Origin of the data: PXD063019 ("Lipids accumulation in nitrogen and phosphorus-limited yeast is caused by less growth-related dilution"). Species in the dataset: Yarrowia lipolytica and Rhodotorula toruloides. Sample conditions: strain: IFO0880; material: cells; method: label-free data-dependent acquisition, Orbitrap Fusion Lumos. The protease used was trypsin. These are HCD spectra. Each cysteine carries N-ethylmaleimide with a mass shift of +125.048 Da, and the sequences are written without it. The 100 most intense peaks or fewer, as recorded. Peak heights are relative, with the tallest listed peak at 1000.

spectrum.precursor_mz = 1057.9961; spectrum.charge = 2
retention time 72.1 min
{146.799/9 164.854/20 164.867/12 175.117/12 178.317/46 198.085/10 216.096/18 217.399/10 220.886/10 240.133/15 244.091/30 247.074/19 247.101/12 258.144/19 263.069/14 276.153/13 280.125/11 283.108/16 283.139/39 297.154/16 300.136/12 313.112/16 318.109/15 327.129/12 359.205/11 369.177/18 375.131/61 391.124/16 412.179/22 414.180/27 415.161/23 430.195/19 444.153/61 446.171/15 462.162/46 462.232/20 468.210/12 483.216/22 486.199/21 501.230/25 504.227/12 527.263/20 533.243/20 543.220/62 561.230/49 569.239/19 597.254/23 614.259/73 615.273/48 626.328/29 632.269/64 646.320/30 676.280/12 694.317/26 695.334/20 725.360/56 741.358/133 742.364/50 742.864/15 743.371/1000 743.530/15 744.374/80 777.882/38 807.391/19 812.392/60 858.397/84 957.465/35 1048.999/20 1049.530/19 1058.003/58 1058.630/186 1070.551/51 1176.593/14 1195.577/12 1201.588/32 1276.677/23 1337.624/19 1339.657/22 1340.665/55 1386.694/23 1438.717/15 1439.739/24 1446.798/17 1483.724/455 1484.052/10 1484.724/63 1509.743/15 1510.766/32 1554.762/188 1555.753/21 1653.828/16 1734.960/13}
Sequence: MDQSVAPGQMLVDPPSWEK
ID confidence: 0.99
Other contenders: none found
PTMs: none; Elemental formula: C92H143N23O30S2; Precursor mass error: -1.7 ppm; Bond coverage: 13 of 18; Neutral mass: 2113.978 Da; Order not fixed by the main ion series: M1-D2, P7-Q9, P15-S16, E18-K19
Labelled peaks: 198.085 is int(QS-H2O); 216.096 is int(QS); 244.091 is int(DQ); 247.074 is b2+; 258.144 is y2-H2O+; 276.153 is y2+; 283.139 is int(PGQ); 375.131 is b3+; 414.180 is int(PGQM); 430.195 is int(DQSV); 444.153 is b4-H2O+; 462.162 is b4+; 462.232 is y3+; 527.263 is y9-NH3++; 543.220 is b5-H2O+; 561.230 is b5+; 614.259 is b6-H2O+; 626.328 is int(PGQMLV); 632.269 is b6+; 646.320 is y5+; 725.360 is y6-H2O+; 743.371 is y6+; 744.374 is y6+ iso1; 777.882 is y14++; 858.397 is y7+; 957.465 is y8+; 1048.999 is precursor-H2O++; 1058.003 is precursor++; 1070.551 is y9+; 1201.588 is y10+; 1483.724 is y13+; 1484.724 is y13+ iso1; 1554.762 is y14+; 1555.753 is y14+ iso1; 1653.828 is y15+